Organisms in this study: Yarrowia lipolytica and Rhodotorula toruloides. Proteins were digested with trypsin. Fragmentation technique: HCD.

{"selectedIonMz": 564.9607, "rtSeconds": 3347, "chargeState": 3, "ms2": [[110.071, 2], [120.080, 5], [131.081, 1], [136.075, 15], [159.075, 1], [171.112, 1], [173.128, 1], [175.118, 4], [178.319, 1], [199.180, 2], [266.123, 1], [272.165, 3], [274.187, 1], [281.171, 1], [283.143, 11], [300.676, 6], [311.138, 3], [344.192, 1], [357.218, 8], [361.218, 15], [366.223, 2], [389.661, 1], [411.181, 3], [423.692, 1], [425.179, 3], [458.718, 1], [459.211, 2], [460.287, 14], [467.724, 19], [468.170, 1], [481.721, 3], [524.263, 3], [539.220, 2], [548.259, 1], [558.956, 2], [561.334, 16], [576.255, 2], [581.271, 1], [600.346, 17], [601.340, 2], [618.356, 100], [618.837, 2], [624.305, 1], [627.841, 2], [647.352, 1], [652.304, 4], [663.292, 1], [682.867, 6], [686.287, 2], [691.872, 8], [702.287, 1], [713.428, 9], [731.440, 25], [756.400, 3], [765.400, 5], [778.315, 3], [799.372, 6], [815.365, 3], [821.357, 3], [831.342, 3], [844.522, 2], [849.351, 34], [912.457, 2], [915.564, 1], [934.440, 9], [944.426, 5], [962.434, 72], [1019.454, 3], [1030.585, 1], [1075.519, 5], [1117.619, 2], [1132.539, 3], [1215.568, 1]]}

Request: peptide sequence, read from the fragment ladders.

For precursor m/z 564.9607 and charge 3+: neutral mass 1691.860 Da.

Start at 19.018 (water plus a proton) and follow the y series from the C-terminus:
y1 175.118: +156.100 = R
y2 274.187: +99.069 = V
y3 361.218: +87.031 = S
y4 460.287: +99.069 = V
y5 561.334: +101.047 = T
y6 618.356: +57.022 = G
y7 731.440: +113.084 = L/I
y8 844.522: +113.082 = L/I
y9 915.564: +71.042 = A
y10 1030.585: +115.021 = D
y11 1117.619: +87.034 = S
From the final y ion to the whole peptide (MH+): 575.25 = unidentified residues

b series (read from the N-terminus; start 1.007, a proton):
b2 311.138: +310.131 = tentatively F + Y, order unknown
b? 576.255: +265.117 = tentatively H + Q, order unknown
b? 663.292: +87.037 = S
b? 778.315: +115.023 = D
b? 849.351: +71.036 = A
b? 962.434: +113.083 = L/I
b? 1075.519: +113.085 = L/I
b? 1132.539: +57.020 = G

Putting the steps together: [310.131 Da][265.117 Da]SDALLGTVSVR. This is not a full sequence. Each L may be isoleucine.

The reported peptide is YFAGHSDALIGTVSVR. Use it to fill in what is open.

310.131: YF, 310.132 by calculation
265.117: AGH, 265.117 by calculation
Total: 1691.863 Da calculated, 1691.860 Da from the precursor.

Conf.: almost certain, 99%
Fragment annotation: Imm-H (110.071) | Imm-F (120.080) | GT-CO internal (131.081) | Imm-Y (136.075) | GT internal (159.075) | IG internal (171.112) | y1 (175.118) | AGH internal (266.123) | y5-H2O^2 (272.165) | y2 (274.187) | y5^2 (281.171) | a2 (283.143) | y6-H2O^2 (300.676) | b2 (311.138) | y3-NH3 (344.192) | y7-H2O^2 (357.218) | y3 (361.218) | y7^2 (366.223) | b7^2 (389.661) | b8^2 (425.179) | y4 (460.287) | b9^2 (481.721) | a5 (548.259) | parent-H2O^3 (558.956) | y5 (561.334) | b5 (576.255) | y6-H2O (600.346) | y6 (618.356) | y12-H2O^2 (618.837) | y12^2 (627.841) | y13-H2O^2 (647.352) | b6 (663.292) | y14-H2O^2 (682.867) | y14^2 (691.872) | y7-H2O (713.428) | y7 (731.440) | y15-H2O^2 (756.400) | y15^2 (765.400) | b7 (778.315) | a8 (821.357) | b8-H2O (831.342) | y8 (844.522) | b8 (849.351) | y9 (915.564) | a9 (934.440) | b9-H2O (944.426) | b9 (962.434) | y10 (1030.585) | b10 (1075.519) | y11 (1117.619) | b11 (1132.539) | b12-H2O (1215.568)